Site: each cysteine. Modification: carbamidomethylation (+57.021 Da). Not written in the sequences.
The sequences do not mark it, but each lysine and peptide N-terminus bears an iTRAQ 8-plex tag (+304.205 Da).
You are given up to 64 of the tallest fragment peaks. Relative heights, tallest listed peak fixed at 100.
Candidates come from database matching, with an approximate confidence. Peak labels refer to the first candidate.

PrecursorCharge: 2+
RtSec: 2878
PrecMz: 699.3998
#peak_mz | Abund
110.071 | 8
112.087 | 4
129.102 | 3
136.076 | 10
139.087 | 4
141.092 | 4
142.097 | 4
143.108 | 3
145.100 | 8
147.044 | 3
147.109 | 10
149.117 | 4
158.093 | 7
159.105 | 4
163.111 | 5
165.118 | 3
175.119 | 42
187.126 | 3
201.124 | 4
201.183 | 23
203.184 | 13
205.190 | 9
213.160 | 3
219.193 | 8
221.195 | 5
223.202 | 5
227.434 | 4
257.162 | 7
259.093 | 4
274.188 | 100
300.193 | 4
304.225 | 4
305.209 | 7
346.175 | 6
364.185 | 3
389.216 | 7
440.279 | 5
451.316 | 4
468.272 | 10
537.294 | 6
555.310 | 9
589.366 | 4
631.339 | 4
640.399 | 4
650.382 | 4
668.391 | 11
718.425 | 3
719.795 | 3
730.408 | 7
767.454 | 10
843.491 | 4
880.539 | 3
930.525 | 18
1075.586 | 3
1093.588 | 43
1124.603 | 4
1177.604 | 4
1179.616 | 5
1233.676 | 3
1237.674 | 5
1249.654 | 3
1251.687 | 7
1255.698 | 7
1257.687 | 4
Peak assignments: 175.12 y1 | 274.19 y2 | 389.22 y3 | 631.34 y5 | 730.41 y6 | 843.49 y7 | 930.53 y8 | 468.27 b1 | 555.31 b2 | 668.39 b3 | 767.45 b4 | 880.54 b5 | 1124.60 b7 | 158.09 y1-NH3 | 257.16 y2-NH3 | 537.29 b2-H2O | 650.38 b3-H2O | 440.28 a1 | 640.40 a3 | 201.12 internal SL | 213.16 internal LV | 300.19 internal SLV | 112.09 R-NH3 immonium | 136.08 Y immonium
Proposed sequence: YSLVLEDVR [secure]
Modified residues: only the fixed ones
Molecular formula: C56[13C]7H104N15[15N]O19
Theoretical neutral mass: 1396.7869 Da
Error: -1.3 ppm
Intensity explained: 53%
Bond coverage: 8 of 8
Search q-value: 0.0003
Neutral mass: 1396.785 Da

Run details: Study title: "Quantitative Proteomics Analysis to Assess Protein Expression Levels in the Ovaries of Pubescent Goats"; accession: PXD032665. Organism(s): Capra hircus. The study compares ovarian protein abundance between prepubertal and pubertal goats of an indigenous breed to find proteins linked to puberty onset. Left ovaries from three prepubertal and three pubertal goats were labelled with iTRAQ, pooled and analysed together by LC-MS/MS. Experimental condition: strain: Anhui white goat; material: ovary; itraq mix: prepubertal and pubertal ovaries. Enzymatic digestion was performed using trypsin. Instrument = Q Exactive HF.